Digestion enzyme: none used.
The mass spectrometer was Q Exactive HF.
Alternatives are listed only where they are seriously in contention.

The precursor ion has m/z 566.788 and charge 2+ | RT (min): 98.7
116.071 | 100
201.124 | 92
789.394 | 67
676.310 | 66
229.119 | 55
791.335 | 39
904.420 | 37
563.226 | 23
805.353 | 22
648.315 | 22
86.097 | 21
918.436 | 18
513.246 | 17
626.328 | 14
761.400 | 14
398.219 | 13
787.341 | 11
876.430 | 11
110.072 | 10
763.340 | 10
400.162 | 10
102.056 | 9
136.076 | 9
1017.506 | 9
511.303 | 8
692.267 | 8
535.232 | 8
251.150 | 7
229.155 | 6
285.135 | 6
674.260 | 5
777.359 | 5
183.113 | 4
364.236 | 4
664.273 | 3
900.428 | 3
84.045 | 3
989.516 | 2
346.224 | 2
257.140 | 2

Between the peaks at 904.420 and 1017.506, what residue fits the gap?
The gap is 113.086, which matches leucine or isoleucine (L/I), residue mass 113.084.

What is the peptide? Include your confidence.
DLWNFLDIP
ID confidence: 0.85
Also possible: VEYDFHLLP (confidence 0.10)

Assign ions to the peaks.
* 86.097 = imm. L/I
* 116.071 = y1
* 201.124 = a2
* 229.119 = b2
* 229.155 = y2
* 648.315 = a5
* 676.310 = b5
* 761.400 = a6
* 789.394 = b6
* 876.430 = a7
* 904.420 = b7
* 989.516 = a8
* 1017.506 = b8

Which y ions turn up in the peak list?
y1 and y2.

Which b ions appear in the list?
b2, b5, b6, b7 and b8.

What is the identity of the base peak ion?
m/z 116.071, ion y1, the last residue (P), charge 1+.